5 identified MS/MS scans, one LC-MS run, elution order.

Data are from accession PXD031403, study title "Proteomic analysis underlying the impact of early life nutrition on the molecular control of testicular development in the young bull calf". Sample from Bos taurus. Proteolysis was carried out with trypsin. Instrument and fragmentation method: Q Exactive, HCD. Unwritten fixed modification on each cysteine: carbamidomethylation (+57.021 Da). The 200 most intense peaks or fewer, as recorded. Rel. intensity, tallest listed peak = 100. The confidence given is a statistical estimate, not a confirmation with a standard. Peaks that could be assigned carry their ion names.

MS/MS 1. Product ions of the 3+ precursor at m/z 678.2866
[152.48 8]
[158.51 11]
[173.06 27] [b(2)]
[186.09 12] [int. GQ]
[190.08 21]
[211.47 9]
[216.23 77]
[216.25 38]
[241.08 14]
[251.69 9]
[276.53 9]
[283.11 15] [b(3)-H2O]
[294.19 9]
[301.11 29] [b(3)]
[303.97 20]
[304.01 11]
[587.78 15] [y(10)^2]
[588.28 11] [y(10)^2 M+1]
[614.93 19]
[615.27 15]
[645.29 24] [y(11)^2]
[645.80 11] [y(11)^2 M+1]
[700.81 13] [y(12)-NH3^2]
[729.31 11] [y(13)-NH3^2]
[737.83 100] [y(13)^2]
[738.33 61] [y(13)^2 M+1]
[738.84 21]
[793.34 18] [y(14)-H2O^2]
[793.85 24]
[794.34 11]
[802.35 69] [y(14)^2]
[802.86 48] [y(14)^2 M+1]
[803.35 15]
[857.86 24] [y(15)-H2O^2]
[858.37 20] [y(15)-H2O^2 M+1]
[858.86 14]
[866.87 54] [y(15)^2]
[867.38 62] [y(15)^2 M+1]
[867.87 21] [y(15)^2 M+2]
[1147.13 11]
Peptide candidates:
- DGQEEGQDADEEGRNQQK (prob. 0.90)

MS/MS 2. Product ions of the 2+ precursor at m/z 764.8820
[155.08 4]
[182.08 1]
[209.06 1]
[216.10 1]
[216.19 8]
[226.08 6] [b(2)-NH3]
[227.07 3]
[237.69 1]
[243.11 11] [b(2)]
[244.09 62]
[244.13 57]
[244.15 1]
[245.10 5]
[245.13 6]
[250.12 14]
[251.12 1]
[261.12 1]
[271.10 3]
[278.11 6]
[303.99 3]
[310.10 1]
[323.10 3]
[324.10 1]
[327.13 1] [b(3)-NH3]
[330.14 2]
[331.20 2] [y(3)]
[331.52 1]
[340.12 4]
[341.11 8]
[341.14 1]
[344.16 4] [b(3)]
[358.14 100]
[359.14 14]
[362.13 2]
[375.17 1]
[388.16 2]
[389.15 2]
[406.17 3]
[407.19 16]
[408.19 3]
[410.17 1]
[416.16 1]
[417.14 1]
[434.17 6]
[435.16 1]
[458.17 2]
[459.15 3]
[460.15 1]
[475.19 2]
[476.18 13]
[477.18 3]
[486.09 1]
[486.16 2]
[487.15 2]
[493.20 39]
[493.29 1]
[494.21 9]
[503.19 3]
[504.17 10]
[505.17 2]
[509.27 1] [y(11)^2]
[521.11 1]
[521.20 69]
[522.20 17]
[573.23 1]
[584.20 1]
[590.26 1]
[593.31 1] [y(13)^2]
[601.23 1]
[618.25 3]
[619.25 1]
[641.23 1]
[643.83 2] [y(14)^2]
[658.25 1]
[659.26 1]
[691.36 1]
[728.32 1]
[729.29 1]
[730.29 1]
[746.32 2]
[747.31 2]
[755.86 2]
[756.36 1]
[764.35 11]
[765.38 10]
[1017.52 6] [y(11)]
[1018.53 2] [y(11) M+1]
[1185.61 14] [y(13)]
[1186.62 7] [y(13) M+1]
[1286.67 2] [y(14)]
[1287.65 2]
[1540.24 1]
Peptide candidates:
- NQTPAPSAATTSAPSK (prob. 0.90)

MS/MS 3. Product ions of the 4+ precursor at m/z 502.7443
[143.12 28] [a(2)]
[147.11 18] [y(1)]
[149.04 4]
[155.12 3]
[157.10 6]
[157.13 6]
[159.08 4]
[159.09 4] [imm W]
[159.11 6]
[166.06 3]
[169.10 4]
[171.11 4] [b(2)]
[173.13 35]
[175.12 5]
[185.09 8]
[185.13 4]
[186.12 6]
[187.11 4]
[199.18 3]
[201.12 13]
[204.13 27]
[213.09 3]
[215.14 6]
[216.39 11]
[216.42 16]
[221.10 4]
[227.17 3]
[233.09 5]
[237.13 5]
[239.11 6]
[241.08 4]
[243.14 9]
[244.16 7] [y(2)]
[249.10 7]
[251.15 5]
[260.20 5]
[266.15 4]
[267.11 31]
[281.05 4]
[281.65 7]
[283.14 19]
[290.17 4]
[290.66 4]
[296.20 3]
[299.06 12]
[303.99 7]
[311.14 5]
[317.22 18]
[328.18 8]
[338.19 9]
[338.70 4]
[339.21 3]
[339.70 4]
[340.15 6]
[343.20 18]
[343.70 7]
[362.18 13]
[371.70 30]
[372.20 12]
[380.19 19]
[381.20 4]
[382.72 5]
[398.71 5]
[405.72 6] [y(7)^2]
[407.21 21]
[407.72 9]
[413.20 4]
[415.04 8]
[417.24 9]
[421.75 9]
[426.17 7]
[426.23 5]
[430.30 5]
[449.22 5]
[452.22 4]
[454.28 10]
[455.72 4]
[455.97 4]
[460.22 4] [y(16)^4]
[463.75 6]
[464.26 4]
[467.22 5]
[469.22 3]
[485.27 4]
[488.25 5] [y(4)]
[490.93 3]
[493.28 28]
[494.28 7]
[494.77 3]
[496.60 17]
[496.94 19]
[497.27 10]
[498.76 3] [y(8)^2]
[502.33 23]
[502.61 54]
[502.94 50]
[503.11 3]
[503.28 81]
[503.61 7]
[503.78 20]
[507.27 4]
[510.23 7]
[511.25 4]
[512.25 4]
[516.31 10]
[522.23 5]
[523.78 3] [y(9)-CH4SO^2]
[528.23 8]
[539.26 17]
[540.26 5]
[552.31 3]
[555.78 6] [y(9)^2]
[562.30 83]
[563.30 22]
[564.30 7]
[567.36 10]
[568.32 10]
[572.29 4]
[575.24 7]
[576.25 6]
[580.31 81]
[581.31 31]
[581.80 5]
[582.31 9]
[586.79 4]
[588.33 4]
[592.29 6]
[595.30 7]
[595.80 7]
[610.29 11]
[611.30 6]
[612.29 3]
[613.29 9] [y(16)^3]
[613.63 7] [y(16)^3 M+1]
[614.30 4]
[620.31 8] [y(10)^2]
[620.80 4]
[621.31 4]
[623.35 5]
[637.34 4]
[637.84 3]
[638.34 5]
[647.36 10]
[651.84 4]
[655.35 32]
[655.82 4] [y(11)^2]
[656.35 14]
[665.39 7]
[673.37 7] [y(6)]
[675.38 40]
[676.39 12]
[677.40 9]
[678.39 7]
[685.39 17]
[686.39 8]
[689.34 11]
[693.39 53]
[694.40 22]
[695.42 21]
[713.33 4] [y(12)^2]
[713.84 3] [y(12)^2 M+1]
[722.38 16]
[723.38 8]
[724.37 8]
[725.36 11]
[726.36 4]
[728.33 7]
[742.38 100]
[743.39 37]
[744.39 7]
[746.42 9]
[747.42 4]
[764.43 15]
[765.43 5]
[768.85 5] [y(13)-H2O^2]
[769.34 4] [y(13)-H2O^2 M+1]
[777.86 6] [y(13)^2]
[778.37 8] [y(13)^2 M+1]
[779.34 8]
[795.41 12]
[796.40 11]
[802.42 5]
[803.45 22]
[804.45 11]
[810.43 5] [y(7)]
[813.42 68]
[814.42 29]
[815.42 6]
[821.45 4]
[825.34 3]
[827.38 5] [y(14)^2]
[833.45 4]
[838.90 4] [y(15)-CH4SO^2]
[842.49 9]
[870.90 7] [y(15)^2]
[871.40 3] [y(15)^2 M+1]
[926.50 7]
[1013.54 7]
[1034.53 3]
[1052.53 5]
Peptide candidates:
- GIPSVEDAENWHGKPM(+15.99)PK (prob. 0.90)
Likely co-fragmented peptide: HELLSLASSNHLGK (3+), giving y(2) 204.13, b(2) 267.11, y(3) 317.22, b(3) 380.19, y(4) 454.28, b(4) 493.28, y(5) 568.32, b(5) 580.31, y(6) 655.35, b(6) 693.39, y(7) 742.38, b(7) 764.43, y(8) 813.42, y(9) 926.50, y(10) 1013.54, b(10) 1052.53

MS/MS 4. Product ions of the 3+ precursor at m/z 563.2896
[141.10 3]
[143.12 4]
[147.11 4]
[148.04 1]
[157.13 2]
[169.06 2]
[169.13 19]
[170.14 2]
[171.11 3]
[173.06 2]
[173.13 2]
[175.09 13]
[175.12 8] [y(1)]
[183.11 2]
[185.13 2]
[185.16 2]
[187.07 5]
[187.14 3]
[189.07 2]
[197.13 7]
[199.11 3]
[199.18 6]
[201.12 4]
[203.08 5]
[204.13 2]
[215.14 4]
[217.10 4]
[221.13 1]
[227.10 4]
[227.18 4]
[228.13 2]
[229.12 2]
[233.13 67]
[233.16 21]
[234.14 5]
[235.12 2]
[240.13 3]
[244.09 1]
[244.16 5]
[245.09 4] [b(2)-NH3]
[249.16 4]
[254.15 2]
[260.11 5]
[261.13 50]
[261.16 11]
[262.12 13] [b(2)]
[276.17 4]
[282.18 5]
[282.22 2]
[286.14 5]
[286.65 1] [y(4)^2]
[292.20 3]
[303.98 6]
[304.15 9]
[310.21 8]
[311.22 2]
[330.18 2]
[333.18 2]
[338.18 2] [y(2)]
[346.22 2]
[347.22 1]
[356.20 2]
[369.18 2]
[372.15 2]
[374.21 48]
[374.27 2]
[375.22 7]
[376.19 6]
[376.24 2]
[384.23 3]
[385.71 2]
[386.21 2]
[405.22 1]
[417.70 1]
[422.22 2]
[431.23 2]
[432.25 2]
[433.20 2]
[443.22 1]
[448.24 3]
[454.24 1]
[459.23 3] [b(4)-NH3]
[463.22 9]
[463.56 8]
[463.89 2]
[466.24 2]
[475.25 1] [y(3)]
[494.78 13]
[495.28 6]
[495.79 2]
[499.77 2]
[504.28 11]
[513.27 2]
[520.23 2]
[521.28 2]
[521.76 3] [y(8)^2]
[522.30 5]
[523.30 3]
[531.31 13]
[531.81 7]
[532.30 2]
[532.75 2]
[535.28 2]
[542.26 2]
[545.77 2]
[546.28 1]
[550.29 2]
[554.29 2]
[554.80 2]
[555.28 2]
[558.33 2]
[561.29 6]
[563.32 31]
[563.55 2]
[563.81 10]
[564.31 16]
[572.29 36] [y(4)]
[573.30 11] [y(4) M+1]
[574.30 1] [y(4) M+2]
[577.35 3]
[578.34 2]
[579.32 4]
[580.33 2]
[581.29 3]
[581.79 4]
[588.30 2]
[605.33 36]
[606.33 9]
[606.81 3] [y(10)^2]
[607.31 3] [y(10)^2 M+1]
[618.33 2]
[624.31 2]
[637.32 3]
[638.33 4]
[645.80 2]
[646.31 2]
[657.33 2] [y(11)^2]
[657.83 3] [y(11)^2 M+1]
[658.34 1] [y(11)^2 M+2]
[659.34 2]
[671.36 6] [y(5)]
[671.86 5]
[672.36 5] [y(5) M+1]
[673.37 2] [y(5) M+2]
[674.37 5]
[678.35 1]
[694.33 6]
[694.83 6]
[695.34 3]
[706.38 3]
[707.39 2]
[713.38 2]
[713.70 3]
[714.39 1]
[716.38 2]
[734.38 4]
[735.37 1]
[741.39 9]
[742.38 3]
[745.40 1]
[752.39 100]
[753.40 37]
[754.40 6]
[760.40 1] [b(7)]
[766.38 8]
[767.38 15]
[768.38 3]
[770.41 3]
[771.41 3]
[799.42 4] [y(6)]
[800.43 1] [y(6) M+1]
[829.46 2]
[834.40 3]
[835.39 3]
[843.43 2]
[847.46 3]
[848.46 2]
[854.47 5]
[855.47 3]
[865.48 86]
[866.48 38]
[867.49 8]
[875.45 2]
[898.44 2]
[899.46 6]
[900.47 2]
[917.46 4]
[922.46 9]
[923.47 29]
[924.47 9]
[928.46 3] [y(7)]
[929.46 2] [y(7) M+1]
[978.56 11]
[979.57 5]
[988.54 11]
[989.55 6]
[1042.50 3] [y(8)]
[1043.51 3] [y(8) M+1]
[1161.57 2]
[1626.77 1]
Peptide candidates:
- FNLTGLNEQVPHYR (prob. 0.90)
Likely co-fragmented peptide: M(+15.99)LLFTEVTR (2+), giving b(2) 261.13, y(2) 276.17, b(3) 374.21, y(4) 504.28, b(4) 521.28, y(5) 605.33, y(6) 752.39, y(7) 865.48, y(8) 978.56

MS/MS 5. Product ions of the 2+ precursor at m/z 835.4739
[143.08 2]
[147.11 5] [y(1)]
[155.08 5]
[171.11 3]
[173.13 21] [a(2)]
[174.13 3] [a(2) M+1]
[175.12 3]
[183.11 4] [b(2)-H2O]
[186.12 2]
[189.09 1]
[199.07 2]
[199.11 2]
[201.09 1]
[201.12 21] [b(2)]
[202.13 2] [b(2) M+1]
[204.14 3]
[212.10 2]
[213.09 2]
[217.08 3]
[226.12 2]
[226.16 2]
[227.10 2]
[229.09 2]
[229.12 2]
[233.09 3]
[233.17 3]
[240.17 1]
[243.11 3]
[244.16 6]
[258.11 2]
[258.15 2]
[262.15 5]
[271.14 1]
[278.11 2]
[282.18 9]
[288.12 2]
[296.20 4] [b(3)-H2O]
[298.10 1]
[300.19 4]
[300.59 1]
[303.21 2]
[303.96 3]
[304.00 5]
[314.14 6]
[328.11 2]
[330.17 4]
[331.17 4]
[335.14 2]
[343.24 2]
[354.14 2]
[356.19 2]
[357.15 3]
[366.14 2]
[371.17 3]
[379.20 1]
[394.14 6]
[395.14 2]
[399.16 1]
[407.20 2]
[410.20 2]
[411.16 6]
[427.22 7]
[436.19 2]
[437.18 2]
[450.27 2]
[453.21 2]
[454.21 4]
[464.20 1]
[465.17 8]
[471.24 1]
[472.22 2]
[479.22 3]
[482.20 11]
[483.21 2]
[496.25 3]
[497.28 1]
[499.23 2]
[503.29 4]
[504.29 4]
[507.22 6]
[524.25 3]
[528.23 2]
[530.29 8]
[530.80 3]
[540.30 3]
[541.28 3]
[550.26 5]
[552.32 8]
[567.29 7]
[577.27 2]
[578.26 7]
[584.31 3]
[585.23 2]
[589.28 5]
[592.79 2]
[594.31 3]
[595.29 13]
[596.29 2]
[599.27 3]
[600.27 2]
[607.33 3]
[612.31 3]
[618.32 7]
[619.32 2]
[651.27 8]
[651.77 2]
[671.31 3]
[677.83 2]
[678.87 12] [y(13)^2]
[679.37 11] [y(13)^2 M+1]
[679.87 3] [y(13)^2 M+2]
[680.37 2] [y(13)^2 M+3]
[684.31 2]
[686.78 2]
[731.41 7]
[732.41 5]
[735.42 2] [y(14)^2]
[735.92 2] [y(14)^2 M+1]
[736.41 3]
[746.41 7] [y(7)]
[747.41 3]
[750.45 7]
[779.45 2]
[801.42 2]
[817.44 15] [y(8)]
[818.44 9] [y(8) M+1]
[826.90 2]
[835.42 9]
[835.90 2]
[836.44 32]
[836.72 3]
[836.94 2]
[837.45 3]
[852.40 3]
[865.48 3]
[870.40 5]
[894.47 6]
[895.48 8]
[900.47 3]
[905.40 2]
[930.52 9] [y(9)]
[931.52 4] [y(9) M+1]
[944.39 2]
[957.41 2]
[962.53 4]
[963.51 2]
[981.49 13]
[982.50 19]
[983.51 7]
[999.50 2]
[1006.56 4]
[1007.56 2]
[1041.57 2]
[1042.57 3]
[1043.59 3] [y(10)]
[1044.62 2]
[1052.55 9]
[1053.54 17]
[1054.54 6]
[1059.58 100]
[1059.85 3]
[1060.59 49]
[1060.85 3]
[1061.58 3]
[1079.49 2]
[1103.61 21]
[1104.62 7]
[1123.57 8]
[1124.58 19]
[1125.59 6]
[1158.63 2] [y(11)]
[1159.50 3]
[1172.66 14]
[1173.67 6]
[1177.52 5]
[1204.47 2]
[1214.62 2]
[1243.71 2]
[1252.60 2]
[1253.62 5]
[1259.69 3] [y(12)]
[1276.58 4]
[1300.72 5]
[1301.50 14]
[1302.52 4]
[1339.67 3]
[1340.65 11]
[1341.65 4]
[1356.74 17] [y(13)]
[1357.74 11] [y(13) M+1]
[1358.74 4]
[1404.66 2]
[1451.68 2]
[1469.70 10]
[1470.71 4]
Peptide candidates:
- VTIPTDLIASNGEVIK (prob. 0.99)
Likely co-fragmented peptide: AANNGALPPDLSYIVR (2+), giving b(2) 143.08, y(1) 175.12, b(4) 371.17, b(6) 499.23, b(7) 612.31, y(6) 750.45, y(7) 865.48, y(8) 962.53, y(9) 1059.58, y(10) 1172.66, y(11) 1243.71, y(12) 1300.72